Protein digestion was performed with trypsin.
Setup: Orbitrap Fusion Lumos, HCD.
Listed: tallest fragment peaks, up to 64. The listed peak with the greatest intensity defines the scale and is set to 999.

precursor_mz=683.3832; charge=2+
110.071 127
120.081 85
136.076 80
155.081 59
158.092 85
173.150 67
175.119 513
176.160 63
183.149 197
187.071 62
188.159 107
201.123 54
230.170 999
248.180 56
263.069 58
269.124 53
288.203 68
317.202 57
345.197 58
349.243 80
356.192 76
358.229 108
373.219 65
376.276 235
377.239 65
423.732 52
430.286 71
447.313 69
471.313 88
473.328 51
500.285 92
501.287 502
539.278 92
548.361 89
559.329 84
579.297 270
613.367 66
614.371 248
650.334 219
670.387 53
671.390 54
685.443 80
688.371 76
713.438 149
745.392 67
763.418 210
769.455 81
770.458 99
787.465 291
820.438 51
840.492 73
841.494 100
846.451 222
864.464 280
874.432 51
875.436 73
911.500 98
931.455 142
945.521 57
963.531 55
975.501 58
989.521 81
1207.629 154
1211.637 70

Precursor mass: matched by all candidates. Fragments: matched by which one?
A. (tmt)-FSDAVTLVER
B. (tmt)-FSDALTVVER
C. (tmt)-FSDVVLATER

B - (tmt)-FSDALTVVER. Match counts for b and y ions: 7 for A, 9 for B and 5 for C.

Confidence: 0.99
Annotated peaks: y1 175.119, y7 787.465, y9 989.521, b1 377.239, b3 579.297, b4 650.334, b5 763.418, b6 864.464, b7 963.531, y1-17 158.092, y7-18 769.455, b6-18 846.451, b7-18 945.521, a1 349.243, imm F 120.081, whole tag 230.170
Probable co-eluting peptide: (tmt)-SLEEGEGPIAVIM(ox)TPTR, charge 3, m/z 682.37; its peaks: y3 373.219, b2 430.286, b3 559.329, b4 688.371, b5 745.392, b6 874.432, b7 931.455